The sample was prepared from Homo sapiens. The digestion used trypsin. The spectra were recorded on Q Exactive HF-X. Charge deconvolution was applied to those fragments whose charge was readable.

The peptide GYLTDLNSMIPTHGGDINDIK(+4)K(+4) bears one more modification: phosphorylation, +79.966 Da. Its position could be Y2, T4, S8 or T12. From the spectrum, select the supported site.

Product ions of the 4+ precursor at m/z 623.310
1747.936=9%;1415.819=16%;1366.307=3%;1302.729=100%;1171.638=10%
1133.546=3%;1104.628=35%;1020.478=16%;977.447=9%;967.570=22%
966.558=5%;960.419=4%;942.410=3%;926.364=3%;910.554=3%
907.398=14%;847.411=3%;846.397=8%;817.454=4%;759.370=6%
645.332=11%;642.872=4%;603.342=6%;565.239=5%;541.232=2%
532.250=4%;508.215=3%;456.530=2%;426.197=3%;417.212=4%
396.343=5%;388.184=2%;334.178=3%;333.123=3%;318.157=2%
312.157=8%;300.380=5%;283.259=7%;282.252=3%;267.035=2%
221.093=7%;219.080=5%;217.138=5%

T4 carries the modification: GYLT(ph)DLNSMIPTHGGDINDIK(+4)K(+4). T4, not Y2, is consistent with b2 at 221.093 and b3 at 334.178. The ion evidence from y15++ at 817.454 and y16 at 1747.936 matches a modified T4 and not a modification on S8. T4 fits y12 at 1302.729, y13 at 1415.819 and y16 at 1747.936; the alternative, T12, fails to.

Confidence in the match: secure, 99%
Marked peaks:
m/z 1302.729: y12
m/z 1104.628: y10
m/z 967.570: y9
m/z 1415.819: y13
m/z 645.332: b6-H3PO4
m/z 977.447: b9-H3PO4
m/z 1747.936: y16
m/z 846.397: b8-H3PO4
m/z 221.093: b2
m/z 283.259: y2
m/z 759.370: b7-H3PO4
m/z 603.342: y11++
m/z 565.239: internal PTHGGD
m/z 219.080: internal SM
m/z 396.343: y3
m/z 817.454: y15++
m/z 642.872: y12-H2O++
m/z 417.212: b4-H3PO4
m/z 532.250: b5-H3PO4
m/z 334.178: b3
m/z 910.554: y8
m/z 333.123: internal NSM
m/z 926.364: b8-H2O